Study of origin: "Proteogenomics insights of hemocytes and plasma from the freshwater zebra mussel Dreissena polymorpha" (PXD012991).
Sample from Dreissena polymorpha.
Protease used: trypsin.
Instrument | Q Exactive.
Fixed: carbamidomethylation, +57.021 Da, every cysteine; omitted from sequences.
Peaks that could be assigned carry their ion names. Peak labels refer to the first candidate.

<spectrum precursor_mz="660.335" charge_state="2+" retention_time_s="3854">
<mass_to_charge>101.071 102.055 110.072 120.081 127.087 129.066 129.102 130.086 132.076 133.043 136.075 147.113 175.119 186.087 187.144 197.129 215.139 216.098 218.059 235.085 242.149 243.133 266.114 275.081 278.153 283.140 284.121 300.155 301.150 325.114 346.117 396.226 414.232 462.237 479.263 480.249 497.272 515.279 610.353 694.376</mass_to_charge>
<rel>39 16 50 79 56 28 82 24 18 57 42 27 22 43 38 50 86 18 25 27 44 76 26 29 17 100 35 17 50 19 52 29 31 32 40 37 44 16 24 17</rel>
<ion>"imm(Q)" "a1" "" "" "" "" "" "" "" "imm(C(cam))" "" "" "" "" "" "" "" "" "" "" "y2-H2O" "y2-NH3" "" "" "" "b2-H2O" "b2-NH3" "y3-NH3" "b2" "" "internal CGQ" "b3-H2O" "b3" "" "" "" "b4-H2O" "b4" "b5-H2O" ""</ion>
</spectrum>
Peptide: EK[Carbamyl]ITITNCGQL - speculative